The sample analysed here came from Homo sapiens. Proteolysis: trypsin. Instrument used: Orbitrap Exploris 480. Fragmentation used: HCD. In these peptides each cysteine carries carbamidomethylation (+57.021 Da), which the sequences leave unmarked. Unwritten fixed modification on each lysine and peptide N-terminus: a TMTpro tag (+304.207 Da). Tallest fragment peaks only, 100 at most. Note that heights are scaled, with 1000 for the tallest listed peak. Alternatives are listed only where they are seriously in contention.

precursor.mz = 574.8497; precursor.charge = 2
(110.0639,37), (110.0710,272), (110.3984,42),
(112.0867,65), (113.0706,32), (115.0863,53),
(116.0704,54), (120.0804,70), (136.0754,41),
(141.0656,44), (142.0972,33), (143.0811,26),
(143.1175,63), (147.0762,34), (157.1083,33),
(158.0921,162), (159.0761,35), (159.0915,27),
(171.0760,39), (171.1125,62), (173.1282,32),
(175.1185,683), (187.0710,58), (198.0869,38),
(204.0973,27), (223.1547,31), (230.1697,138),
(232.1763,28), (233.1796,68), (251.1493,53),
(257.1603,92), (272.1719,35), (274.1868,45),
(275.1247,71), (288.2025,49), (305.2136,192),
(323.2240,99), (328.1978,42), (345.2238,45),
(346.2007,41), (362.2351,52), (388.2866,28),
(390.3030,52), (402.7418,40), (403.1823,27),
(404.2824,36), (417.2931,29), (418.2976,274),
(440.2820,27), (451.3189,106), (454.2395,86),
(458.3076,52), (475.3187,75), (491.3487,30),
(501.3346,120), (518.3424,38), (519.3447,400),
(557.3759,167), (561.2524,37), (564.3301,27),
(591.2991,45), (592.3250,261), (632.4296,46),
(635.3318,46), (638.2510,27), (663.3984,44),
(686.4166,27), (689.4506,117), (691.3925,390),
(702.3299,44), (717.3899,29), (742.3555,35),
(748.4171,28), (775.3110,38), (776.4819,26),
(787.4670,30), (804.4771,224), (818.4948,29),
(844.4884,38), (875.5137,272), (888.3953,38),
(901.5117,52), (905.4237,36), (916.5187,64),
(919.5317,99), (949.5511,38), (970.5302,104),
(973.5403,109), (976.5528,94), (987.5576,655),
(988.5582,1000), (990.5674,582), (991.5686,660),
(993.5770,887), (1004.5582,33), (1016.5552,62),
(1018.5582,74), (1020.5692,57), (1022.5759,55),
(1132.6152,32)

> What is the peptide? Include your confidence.
* GTEVLAVR: 99%

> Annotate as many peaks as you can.
175.12: y1 | 274.19: y2 | 345.22: y3 | 458.31: y4 | 557.38: y5 | 686.42: y6 | 787.47: y7 | 362.24: b1 | 592.33: b3 | 691.39: b4 | 804.48: b5 | 875.51: b6 | 157.11: y1-18 | 158.09: y1-17 | 257.16: y2-17 | 328.20: y3-17 | 564.33: a3 | 663.40: a4 | 776.48: a5 | 112.09: imm R-17 | 305.21: intact tag